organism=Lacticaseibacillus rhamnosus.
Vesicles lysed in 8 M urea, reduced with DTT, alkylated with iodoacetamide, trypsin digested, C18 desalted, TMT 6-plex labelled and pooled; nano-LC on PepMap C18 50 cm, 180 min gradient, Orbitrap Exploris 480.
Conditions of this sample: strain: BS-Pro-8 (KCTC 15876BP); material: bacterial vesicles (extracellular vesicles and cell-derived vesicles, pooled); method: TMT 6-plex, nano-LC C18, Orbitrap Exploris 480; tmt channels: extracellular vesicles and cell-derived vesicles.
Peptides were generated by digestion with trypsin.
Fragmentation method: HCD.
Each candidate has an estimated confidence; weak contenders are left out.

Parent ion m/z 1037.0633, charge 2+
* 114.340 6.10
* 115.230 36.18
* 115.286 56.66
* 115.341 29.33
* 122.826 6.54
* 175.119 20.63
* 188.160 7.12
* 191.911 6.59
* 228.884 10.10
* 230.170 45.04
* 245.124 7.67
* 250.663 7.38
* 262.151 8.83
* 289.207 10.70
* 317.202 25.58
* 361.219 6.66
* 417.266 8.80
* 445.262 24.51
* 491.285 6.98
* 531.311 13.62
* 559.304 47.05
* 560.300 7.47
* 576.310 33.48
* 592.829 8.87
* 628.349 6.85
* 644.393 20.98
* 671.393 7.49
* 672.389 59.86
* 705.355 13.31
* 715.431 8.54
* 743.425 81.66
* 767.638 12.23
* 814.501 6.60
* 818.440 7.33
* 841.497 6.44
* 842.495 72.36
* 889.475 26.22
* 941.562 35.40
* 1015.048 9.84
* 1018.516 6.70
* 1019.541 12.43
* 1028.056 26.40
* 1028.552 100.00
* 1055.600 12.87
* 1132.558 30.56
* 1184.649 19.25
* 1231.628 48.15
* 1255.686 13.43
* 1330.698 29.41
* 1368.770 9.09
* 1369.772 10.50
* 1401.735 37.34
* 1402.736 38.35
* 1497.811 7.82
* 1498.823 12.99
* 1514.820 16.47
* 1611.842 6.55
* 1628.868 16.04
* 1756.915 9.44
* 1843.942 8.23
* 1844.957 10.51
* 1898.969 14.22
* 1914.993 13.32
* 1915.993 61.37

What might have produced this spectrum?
{"(tmt)-SQNLAVVNEAIENTVSR": 0.99}

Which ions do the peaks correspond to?
y1 = 175.119; intact tag = 230.170; y2-NH3 = 245.124; y2 = 262.151; a1 = 289.207; b1 = 317.202; y3 = 361.219; a2 = 417.266; b2 = 445.262; a3 = 531.311; b3 = 559.304; y5 = 576.310; a4 = 644.393; b4 = 672.389; y6 = 705.355; a5 = 715.431; b5 = 743.425; a6 = 814.501; y7 = 818.440; b6 = 842.495; y8 = 889.475; b7 = 941.562; y9 = 1018.516; prec-H2O++ = 1028.056; prec-NH3++ = 1028.552; b8 = 1055.600; y10 = 1132.558; b9 = 1184.649; y11 = 1231.628; b10 = 1255.686; y12 = 1330.698; b11 = 1368.770; b11 M+1 = 1369.772; y13 = 1401.735; y13 M+1 = 1402.736; b12 = 1497.811; b12 M+1 = 1498.823; y14 = 1514.820; b13 = 1611.842; y15 = 1628.868; y16 = 1756.915

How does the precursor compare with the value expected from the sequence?
Expected m/z 1037.0605; deviation +2.7 ppm.